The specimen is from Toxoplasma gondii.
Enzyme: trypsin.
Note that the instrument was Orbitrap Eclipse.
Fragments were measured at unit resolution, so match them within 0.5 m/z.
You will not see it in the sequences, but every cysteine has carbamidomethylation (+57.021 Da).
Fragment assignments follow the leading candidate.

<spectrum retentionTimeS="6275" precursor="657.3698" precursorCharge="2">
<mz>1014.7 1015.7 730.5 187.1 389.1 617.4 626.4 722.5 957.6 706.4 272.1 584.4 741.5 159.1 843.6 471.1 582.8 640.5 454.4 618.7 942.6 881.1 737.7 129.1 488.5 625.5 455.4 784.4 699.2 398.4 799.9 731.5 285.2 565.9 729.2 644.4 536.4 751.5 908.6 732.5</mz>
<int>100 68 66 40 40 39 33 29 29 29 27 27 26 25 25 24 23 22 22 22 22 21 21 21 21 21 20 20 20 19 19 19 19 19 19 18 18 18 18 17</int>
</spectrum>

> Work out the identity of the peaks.
389.1 [y3], 488.5 [y4], 617.4 [y5], 730.5 [y6], 843.6 [y7], 957.6 [y8], 1014.7 [y9], 187.1 [b2], 471.1 [b5], 584.4 [b6], 129.1 [y1-H2O], 454.4 [b5-NH3], 908.6 [b9-NH3], 159.1 [a2], 272.1 [a3], 731.5 [y6 13C], 1015.7 [y9 13C]

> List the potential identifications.
DAIGNLIEVLEK, 0.99

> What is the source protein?
Uncharacterized protein (TGME49_286230, S8GGR3), residues 2147 to 2158.

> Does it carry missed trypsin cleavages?
Missed cleavages: none.